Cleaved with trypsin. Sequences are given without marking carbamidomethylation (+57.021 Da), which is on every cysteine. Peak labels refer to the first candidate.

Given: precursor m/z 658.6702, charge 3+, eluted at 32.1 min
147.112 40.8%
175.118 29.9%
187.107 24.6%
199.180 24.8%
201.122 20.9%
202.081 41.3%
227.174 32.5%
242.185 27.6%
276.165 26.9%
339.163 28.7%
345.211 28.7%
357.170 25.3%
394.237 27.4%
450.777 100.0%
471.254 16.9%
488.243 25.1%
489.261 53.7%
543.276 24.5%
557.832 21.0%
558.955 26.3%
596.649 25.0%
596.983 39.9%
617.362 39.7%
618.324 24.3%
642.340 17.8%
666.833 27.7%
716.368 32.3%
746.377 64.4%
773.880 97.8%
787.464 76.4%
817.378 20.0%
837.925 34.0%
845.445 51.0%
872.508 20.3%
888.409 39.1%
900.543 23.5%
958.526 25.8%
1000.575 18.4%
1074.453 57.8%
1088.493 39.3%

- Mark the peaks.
  147.112 y1 +K, 345.211 y3 +PT, 489.261 y5 +GS, 617.362 y6 +K, 787.464 y8 +GL, 394.237 y8²⁺, 900.543 y9 +L, 450.777 y9²⁺, 666.833 y13²⁺, 716.368 y14²⁺ +V, 773.880 y15²⁺ +D, 837.925 y16²⁺ +K, 558.955 y16³⁺, 596.649 y17³⁺ +L, 543.276 b5, 642.340 b6 +V, 1074.453 b10, 471.254 y5-H2O, 242.185 internal LK, 596.983 y17³⁺ 13C

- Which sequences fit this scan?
  1. ADLKDVDDSDLGLKGSPTK, almost certain